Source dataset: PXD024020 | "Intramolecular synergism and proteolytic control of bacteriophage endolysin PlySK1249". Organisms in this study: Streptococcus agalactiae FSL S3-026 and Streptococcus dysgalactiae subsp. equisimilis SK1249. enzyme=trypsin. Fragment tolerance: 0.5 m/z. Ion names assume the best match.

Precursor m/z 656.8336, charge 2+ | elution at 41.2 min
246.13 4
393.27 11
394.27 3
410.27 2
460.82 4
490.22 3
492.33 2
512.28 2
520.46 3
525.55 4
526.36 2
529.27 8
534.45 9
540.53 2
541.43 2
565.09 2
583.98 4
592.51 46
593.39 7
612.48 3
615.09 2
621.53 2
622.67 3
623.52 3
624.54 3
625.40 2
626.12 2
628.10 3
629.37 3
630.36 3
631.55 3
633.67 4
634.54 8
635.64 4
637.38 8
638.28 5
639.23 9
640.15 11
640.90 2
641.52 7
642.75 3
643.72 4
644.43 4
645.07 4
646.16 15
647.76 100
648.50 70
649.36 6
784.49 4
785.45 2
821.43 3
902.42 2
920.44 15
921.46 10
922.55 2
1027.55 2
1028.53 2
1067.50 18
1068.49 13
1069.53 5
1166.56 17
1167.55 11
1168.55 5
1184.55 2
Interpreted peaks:
y2	246.13
y3	393.27
y4	492.33
y6	784.49
y8	1027.55
y9 2+	592.51
b4	529.27
b6	821.43
b7	920.44
b8	1067.50
b8 2+	534.45
b9	1166.56
y5-H2O	637.38
b4-NH3	512.28
b5-H2O	640.15
b7-H2O	902.42
precursor-H2O 2+	647.76
y3 isotope	394.27
y6 isotope	785.45
b7 isotope	921.46
b8 isotope	1068.49
b9 isotope	1167.55
Match: ERNEEYVFVK
P(correct): 0.99
Modifications: none | Formula: C59H89N15O19 | Monoisotopic mass: 1311.6459 Da | Precursor mass error: +5.1 ppm | Matched intensity: 57% | Bond coverage: 7 of 9 | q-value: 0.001 | Precursor neutral mass: 1311.653 Da | Order taken from the database: N3-E4, E5-Y6